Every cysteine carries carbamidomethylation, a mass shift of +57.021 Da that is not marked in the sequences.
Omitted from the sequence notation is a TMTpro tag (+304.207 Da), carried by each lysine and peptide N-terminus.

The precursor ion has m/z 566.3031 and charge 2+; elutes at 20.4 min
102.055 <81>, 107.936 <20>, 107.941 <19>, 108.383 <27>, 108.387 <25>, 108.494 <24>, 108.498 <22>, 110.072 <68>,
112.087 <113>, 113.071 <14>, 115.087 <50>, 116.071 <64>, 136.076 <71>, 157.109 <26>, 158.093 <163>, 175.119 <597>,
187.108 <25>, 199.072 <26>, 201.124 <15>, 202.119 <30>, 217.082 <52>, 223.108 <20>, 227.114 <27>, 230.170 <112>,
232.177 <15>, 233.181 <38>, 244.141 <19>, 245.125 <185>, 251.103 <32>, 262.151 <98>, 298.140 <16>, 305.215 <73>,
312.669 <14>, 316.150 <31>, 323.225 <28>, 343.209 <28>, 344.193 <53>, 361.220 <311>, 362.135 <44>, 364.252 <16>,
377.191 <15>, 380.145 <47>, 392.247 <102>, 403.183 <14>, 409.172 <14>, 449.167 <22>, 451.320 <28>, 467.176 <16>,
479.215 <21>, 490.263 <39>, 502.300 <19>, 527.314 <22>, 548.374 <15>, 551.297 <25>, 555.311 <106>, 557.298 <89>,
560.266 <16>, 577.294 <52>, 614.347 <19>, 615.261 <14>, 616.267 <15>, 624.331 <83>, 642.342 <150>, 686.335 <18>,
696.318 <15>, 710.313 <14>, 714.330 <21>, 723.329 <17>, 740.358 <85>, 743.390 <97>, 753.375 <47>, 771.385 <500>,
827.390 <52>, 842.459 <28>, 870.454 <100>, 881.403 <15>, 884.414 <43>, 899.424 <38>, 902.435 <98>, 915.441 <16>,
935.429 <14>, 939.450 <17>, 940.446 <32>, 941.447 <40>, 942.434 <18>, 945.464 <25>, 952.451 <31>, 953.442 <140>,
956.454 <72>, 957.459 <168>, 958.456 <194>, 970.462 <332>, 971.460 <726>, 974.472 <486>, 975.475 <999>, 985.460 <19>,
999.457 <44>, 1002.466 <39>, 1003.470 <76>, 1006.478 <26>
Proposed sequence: SYSEVSR
Confidence: 99%
Calculated monoisotopic mass: 1130.5892 Da
Precursor mass error: +2.1 ppm
Share of listed intensity explained: 43%
Cleavages seen: 6 of 6
Protein: Starch-binding domain-containing protein 1 (STBD1, O95210)
Organism: Homo sapiens
Precursor neutral mass: 1130.592 Da
Residues whose order the peaks leave open: none
Interpreted peaks: y_1 (175.119), b_4 (771.385), y_3 (361.220), y_2-17 (245.125), y_1-17 (158.093), b_3 (642.342), immonium R-17 (112.087), b_2 (555.311), b_1 (392.247), b_5 (870.454), y_2 (262.151), a_4 (743.390), precursor-18^2 (557.298), y_6 (740.358), b_3-18 (624.331), immonium E (102.055), cleaved tag (305.215), immonium Y (136.076), y_3-17 (344.193), y_5 (577.294), internal YSE (380.145), b_4-18 (753.375), internal YSE-18 (362.135), y_4 (490.263), internal SEV (316.150), a_5 (842.459), y_3-18 (343.209), y_1-18 (157.109), a_2 (527.314), internal YSEV (479.215), y_2-18 (244.141), a_3 (614.347), y_6-17 (723.329), internal SEV-18 (298.140), y_5-17 (560.266), a_1 (364.252), internal SEVS (403.183)

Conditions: Digestion of the proteins employed trypsin. Fragmented using HCD.